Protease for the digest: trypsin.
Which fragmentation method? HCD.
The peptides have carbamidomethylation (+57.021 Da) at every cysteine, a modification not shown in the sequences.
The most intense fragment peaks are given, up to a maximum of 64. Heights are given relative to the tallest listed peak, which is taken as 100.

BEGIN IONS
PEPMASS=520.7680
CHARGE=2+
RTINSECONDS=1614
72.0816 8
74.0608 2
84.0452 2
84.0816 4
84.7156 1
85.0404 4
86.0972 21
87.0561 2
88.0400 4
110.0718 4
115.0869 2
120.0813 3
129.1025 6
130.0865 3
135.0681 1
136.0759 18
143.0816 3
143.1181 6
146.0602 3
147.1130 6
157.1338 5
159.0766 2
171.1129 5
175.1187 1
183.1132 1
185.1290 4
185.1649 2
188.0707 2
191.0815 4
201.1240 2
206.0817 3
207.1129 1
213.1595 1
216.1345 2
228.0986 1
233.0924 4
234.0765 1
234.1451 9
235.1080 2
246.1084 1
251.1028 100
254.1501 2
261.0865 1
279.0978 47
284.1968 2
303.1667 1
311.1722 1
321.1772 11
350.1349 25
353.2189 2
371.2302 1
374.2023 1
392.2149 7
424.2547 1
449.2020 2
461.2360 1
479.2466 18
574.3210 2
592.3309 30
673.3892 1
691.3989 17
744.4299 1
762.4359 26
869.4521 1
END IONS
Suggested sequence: DYAVLSASSK (confident, 99%)
Mods: none; Calculated monoisotopic mass: 1039.5186 Da; Precursor mass error: +2.7 ppm; Matched intensity: 87%; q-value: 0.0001
Peak assignments: 72.0816 [V immonium]; 84.0816 [K-NH3 immonium]; 86.0972 [L/I immonium]; 88.0400 [a1]; 129.1025 [y1-H2O]; 130.0865 [y1-NH3]; 136.0759 [Y immonium]; 143.1181 [internal AV-CO]; 147.1130 [y1]; 159.0766 [internal SA]; 171.1129 [internal AV]; 183.1132 [internal LS-H2O]; 185.1649 [internal VL-CO]; 201.1240 [internal LS]; 207.1129 [internal YA-CO]; 213.1595 [internal VL]; 216.1345 [y2-H2O]; 228.0986 [internal SAS-H2O]; 234.1451 [y2]; 235.1080 [internal YA]; 246.1084 [internal SAS]; 251.1028 [a2]; 261.0865 [b2-H2O]; 279.0978 [b2]; 284.1968 [internal AVL]; 303.1667 [y3-H2O]; 321.1772 [y3]; 350.1349 [b3]; 371.2302 [internal AVLS]; 374.2023 [y4-H2O]; 392.2149 [y4]; 449.2020 [b4]; 461.2360 [y5-H2O]; 479.2466 [y5]; 574.3210 [y6-H2O]; 592.3309 [y6]; 673.3892 [y7-H2O]; 691.3989 [y7]; 744.4299 [y8-H2O]; 762.4359 [y8]